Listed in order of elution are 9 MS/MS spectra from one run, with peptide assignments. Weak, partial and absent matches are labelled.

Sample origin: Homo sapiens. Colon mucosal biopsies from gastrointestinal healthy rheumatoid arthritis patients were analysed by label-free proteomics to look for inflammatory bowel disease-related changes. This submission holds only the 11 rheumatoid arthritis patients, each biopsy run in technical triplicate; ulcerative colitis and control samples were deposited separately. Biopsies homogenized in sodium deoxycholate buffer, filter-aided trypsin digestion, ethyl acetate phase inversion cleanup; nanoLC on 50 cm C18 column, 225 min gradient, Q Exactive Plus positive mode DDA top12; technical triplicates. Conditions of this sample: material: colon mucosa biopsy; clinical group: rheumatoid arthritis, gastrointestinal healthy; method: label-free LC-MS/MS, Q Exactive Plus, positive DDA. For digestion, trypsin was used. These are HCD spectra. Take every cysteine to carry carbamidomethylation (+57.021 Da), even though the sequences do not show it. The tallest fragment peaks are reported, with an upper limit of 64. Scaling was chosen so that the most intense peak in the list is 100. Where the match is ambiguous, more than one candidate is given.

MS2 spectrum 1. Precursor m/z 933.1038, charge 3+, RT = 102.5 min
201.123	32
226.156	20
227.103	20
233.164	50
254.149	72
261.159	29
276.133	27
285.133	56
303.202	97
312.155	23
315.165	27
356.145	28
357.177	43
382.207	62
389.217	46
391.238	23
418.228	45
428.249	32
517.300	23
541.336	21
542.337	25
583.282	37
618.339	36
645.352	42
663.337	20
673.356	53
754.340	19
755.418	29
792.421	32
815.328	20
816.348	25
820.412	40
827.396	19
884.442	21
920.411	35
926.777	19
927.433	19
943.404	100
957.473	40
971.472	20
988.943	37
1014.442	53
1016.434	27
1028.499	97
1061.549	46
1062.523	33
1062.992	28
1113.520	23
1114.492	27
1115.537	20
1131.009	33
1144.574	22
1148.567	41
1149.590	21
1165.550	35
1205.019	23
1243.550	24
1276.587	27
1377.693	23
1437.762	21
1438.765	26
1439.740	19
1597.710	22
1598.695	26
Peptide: LFQFHFHWGSTNEHGSEHTVDGVK via the M+1 peak
ID confidence: 0.90
Elemental formula: C127H174N36O37 | Calculated mass: 2795.2841 Da | Explained intensity: 36% | From protein: Carbonic anhydrase 1 (CA1, P00915) | Protein positions: 91-114
Peak assignments:
1028.499	y10
303.202	y3
233.164	a2
389.217	b3
418.228	y4
820.412	b6
957.473	b7
988.943	y18++
583.282	y11++
618.339	y6
1165.550	y11
920.411	y17++
1131.009	y20++
792.421	a6
261.159	b2
1276.587	y12-H2O
517.300	y5
884.442	y8
971.472	y9

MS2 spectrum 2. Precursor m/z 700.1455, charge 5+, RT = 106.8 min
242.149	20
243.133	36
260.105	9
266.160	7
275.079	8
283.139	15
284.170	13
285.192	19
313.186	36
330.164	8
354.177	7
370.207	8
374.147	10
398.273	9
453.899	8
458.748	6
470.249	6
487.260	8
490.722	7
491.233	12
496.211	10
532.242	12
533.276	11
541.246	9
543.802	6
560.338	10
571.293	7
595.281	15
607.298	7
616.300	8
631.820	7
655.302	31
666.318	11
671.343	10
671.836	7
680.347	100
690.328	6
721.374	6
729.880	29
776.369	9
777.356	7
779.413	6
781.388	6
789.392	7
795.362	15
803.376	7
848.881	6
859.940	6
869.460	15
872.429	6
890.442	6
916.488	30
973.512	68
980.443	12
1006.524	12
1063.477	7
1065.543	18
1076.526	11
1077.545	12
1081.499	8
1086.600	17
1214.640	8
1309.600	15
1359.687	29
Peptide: IEPSSSHVAEGQTLDLNCVVPGQAHAQVTWHK via the M+1 peak
ID confidence: 0.60
Competing matches: IEPSSSHVAEGQTLDLN[+0.9840]CVVPGQAHAQVTWHK, probability 0.20; IEPSSSHVAEGQ[+0.9840]TLDLNCVVPGQAHAQVTWHK, probability 0.05
From protein: Basement membrane-specific heparan sulfate proteoglycan core protein (HSPG2, P98160) | Protein positions: 2156-2187
Peak assignments (top candidate):
680.347	y12++
243.133	b2
729.880	y13++
1359.687	y12
283.139	int(PGQ)
595.281	int(PSSSHV)
869.460	y7
284.170	y2
1006.524	y8
1077.545	y9
491.233	int(PGQAH)
671.343	y12-H2O++
496.211	int(PSSSH)
374.147	int(NCV)
776.369	b15++
330.164	int(TLD)
453.899	y12+++
266.160	y2-H2O
631.820	y11++
671.836	y12-NH3++
571.293	y4
354.177	int(PGQA)
779.413	y14++
781.388	y6-NH3
470.249	y3
721.374	y13-NH3++

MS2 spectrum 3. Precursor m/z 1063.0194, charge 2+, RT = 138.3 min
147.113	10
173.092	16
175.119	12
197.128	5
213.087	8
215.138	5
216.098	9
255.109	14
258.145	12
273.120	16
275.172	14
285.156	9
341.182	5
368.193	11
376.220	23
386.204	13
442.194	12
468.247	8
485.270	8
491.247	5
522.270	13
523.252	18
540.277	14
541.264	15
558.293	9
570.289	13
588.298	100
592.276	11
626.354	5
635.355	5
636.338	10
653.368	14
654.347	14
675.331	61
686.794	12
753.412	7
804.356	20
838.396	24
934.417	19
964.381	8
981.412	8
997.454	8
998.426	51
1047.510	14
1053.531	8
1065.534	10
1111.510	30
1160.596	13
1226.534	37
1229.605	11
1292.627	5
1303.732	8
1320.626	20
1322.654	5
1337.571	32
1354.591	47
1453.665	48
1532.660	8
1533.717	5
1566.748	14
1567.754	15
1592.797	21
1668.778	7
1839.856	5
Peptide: TAIGNTLVQDICYSPDTQK via the M+1 peak
ID confidence: 0.90
Elemental formula: C90H146N24O33S | Calculated mass: 2123.0205 Da | Explained intensity: 69% | From protein: Phenazine biosynthesis-like domain-containing protein (PBLD, P30039) | Protein positions: 142-160
Peak assignments:
588.298	y5
675.331	y6
998.426	y8
1453.665	y12
1354.591	y11
1226.534	y10
1337.571	y11-NH3
1111.510	y9
838.396	y7
376.220	y3
273.120	int(GNT)
173.092	b2
541.264	b6-NH3
1567.754	y13 isotope
653.368	b7-H2O
255.109	int(GNT-H2O)
540.277	b6-H2O
1566.748	y13
654.347	b7-NH3
275.172	y2
386.204	int(IGNT)
570.289	y5-H2O
258.145	y2-NH3
442.194	int(PDTQ)
147.113	y1
558.293	b6
285.156	int(IGN)
216.098	int(NT)
213.087	int(PD)
753.412	b8-NH3
491.247	y4
215.138	int(TL)
197.128	int(TL-H2O)

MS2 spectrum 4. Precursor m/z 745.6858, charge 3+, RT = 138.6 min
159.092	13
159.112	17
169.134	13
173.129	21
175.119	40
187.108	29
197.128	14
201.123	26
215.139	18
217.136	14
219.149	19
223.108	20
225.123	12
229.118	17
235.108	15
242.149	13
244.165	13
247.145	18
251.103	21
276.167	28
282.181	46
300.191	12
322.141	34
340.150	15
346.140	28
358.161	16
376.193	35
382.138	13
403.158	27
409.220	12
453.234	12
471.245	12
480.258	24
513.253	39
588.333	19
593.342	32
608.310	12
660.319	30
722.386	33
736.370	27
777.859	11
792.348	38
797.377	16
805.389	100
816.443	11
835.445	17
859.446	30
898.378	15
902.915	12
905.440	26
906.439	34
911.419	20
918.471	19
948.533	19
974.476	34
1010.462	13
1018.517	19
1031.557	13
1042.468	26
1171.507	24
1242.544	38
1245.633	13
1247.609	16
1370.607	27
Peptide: VSIMSYALQAEMNHFHSNR
ID confidence: 0.99
Elemental formula: C96H147N29O29S2 | Calculated mass: 2234.0361 Da | Precursor mass error: -0.2 ppm | Explained intensity: 32% | From protein: Sorting nexin-9 (SNX9, Q9Y5X1) | Protein positions: 541-559
Peak assignments:
282.181	b3-H2O
175.119	y1
513.253	y4
1242.544	y10
376.193	y3
322.141	int(SYA)
660.319	y5
187.108	b2
1370.607	y11
1042.468	y8
1171.507	y9
911.419	y7
159.112	a2
797.377	y6
300.191	b3
902.915	y15++
777.859	y13++

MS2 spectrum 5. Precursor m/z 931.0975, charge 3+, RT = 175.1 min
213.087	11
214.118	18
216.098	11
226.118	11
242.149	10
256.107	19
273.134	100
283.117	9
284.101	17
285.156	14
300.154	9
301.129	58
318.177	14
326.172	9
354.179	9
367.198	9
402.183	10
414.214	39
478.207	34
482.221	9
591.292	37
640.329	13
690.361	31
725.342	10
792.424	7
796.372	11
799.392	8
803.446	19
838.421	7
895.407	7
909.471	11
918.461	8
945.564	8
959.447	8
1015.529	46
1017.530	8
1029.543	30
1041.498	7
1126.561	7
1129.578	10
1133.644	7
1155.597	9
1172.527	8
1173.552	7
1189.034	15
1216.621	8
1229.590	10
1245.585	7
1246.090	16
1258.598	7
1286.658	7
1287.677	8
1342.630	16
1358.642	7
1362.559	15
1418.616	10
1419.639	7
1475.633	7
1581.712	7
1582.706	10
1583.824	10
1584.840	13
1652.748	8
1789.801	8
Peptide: NWISQLQMHAYCENPDIVLCGNK via the M+1 peak
ID confidence: 0.90
Elemental formula: C120H184N34O37S3 | Calculated mass: 2789.2724 Da | Explained intensity: 59% | From protein: Ras-related protein Rab-27A (RAB27A, P51159) | Protein positions: 112-134
Peak assignments:
273.134	a2
301.129	b2
1015.529	y9
414.214	b3
591.292	y5
478.207	y4
690.361	y6
803.446	y7
284.101	b2-NH3
1246.090	y21++ isotope
1189.034	y20++
318.177	y3
216.098	int(SQ)
213.087	int(PD)
1129.578	y10
1582.706	y13 isotope
242.149	int(QL)
1418.616	y12
283.117	b2-H2O
326.172	int(PDI)
918.461	y8
1652.748	y14
1789.801	y15
1245.585	y21++
1581.712	y13
1258.598	y11
895.407	y15++

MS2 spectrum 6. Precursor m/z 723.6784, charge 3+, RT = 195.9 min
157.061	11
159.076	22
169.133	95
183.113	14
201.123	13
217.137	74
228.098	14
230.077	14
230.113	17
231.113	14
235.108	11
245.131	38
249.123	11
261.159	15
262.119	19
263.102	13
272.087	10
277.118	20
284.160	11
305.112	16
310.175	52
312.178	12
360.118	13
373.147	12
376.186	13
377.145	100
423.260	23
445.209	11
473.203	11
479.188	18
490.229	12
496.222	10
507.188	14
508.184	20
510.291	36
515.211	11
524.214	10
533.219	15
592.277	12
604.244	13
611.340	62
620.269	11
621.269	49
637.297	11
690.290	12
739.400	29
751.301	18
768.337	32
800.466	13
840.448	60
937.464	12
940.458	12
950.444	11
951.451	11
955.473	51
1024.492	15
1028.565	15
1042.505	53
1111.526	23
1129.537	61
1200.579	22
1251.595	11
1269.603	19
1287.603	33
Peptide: LMFNDFLSASSDTQTSLYK via the M+1 peak
ID confidence: 0.90
Elemental formula: C96H146N22O33S | Calculated mass: 2167.0143 Da | Explained intensity: 72% | From protein: Hydroxymethylglutaryl-CoA synthase, mitochondrial (HMGCS2, P54868) | Protein positions: 315-333
Peak assignments:
377.145	int(FND)
217.137	a2
611.340	y5
1129.537	y10
840.448	y7
1042.505	y9
310.175	y2
955.473	y8
621.269	b5
245.131	b2
510.291	y4
1287.603	y12
768.337	b6
739.400	y6
423.260	y3
1111.526	y10-H2O
1200.579	y11
159.076	int(SA)
508.184	int(MFND)
1269.603	y12-H2O
262.119	int(FN)
230.113	int(TQ)
1024.492	y9-H2O
261.159	int(FL)
183.113	int(LS-H2O)
230.077	int(ND)
263.102	int(DF)
201.123	int(LS)
376.186	int(DFL)
604.244	b5-NH3
490.229	int(NDFL)
592.277	y11-NH3++
937.464	y8-H2O
951.451	b8-H2O isotope
950.444	b8-H2O
235.108	int(DF-CO)
524.214	int(FNDF)

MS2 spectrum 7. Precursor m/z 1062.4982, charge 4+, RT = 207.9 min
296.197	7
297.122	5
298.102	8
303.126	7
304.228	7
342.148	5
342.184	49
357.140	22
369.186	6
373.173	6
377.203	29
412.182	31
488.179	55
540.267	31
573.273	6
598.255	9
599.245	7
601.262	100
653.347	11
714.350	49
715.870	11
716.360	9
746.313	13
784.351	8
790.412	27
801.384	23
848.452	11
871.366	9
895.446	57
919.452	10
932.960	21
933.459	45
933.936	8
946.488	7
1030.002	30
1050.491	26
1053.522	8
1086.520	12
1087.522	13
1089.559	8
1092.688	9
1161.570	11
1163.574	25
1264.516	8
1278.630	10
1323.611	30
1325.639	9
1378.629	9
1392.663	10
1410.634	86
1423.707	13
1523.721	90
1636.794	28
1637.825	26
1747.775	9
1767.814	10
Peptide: [+42.0106]-ALNEACESVIQTACKHIRSGDPMILSCLMEHLYTEK
ID confidence: 0.90
Elemental formula: C179H292N50O59S5 | Calculated mass: 4245.9989 Da | Precursor mass error: -8.3 ppm | Explained intensity: 45% | From protein: Golgi apparatus protein 1 (GLG1, Q92896) | Protein positions: 502-537
Peak assignments:
1523.721	y12
1410.634	y11
342.184	int(PMI)
933.459	y15++ isotope
540.267	y4
1323.611	y10
377.203	y3
1636.794	y13
790.412	y6
1050.491	y8
1163.574	y9
357.140	int(SGDP)
932.960	y15++
653.347	y5
919.452	y7
1053.522	b18-H2O++

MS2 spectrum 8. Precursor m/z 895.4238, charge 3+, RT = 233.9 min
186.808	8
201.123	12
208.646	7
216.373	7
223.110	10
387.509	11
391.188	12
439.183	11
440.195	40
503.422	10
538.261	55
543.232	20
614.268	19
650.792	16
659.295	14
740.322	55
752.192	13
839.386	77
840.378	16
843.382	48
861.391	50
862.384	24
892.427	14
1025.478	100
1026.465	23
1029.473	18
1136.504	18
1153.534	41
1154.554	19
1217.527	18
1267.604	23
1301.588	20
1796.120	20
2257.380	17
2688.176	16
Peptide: SWSHYTVPAGMTVIQWVSDFSER via the M+1 peak
ID confidence: 0.90
Elemental formula: C122H175N31O36S | Calculated mass: 2682.2537 Da | Explained intensity: 59% | From protein: Cytoplasmic dynein 1 heavy chain 1 (DYNC1H1, Q14204) | Protein positions: 4463-4485
Peak assignments:
1025.478	y8
839.386	y7
538.261	y4
740.322	y6
861.391	b7
843.382	b7-H2O
1153.534	y9
1136.504	y9-NH3
1217.527	b11
1029.473	b9
650.792	b12-H2O++
201.123	int(TV)
391.188	y3

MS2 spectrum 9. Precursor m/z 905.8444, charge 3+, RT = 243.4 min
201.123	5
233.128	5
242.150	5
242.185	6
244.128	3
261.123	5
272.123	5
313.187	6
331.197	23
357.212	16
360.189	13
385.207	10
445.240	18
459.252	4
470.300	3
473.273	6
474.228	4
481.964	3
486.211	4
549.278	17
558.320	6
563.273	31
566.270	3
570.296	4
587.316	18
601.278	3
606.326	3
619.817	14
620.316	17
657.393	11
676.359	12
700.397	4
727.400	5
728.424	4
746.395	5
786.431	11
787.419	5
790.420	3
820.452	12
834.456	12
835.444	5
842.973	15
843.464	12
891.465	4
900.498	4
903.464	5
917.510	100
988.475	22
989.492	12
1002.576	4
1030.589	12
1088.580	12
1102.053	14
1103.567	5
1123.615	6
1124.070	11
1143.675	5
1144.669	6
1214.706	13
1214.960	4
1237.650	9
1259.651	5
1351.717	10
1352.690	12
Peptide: LKDIAGEFKEQLQALIPYVLNPSK via the M+1 peak
ID confidence: 0.85
Elemental formula: C126H204N30O36 | Calculated mass: 2713.5055 Da | Explained intensity: 55% | From protein: Atlastin-3 (ATL3, Q6DD88) | Protein positions: 282-305
Peak assignments:
917.510	y8
331.197	y3
587.316	int(PYVLN)
445.240	y4
357.212	b3
842.973	b15++
360.189	int(PYV)
1214.706	y11
820.452	y7
1030.589	y9
834.456	b15-NH3++
657.393	y6
786.431	b14++
242.185	b2
473.273	int(IPYV)
1144.669	y10 isotope
313.187	y3-H2O
558.320	y5
233.128	int(PY-CO)
242.150	int(QL)
1143.675	y10
1259.651	b11
727.400	b7
261.123	int(PY)
459.252	y8++
1002.576	b9
900.498	y8-NH3
728.424	y13++
244.128	int(KD)
470.300	b4